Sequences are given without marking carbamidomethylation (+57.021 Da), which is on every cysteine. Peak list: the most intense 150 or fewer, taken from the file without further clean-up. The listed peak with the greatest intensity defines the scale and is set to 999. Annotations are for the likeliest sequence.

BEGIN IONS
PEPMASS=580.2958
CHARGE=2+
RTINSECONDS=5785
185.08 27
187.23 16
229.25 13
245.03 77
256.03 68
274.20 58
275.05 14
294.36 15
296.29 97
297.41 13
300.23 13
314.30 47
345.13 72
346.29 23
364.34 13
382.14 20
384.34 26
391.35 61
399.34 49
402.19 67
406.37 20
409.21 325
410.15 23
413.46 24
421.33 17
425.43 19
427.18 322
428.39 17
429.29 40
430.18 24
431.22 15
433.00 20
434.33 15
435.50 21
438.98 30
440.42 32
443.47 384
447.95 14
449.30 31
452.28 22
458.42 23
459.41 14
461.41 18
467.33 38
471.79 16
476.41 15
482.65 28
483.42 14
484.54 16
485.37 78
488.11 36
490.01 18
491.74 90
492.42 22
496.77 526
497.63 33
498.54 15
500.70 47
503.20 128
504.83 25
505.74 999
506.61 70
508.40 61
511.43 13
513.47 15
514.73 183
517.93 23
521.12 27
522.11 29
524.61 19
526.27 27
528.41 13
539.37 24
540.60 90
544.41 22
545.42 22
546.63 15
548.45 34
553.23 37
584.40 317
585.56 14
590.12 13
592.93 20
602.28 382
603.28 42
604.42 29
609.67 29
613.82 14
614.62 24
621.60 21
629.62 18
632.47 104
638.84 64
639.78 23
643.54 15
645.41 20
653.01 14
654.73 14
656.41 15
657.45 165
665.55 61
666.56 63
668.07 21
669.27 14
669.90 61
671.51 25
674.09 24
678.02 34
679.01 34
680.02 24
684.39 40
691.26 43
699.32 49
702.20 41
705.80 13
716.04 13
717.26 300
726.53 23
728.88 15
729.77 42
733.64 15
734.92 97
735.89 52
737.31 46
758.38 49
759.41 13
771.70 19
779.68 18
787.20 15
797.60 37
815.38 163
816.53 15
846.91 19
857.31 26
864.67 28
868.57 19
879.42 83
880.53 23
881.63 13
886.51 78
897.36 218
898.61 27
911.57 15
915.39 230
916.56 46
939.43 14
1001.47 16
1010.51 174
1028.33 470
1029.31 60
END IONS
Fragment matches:
  443.47 y4
  657.45 y6
  758.38 y7
  815.38 y8
  886.51 y9
  345.13 b4
  402.19 b5
  503.20 b6
  602.28 b7
  717.26 b8
  915.39 b10
  1028.33 b11
  185.08 b2-H2O
  256.03 b3-H2O
  699.32 b8-H2O
  897.36 b10-H2O
  1010.51 b11-H2O
  603.28 b7 iso1
  759.41 y7 iso1
  816.53 y8 iso1
  916.56 b10 iso1
  1029.31 b11 iso1
Peptide: DSAAGTVDPTIL (prob. 99%)
Mods: none
Chemical formula: C49H82N12O20
Intensity explained: 34%
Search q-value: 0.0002
Source protein: Small ribosomal subunit protein uS2B (rps002, Q9P546)
Location: 246-257
Organism: Schizosaccharomyces pombe

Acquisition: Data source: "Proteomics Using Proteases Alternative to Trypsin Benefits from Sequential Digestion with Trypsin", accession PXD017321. Source species: Schizosaccharomyces pombe OY26. Conditions of this sample: strain: oy26; material: whole cell lysate; extract: in-gel digest with AspN. The proteins underwent Asp-N digestion. Run on LTQ Orbitrap Elite, fragmented with CID. Fragment masses are of low resolution, good to about 0.5 m/z.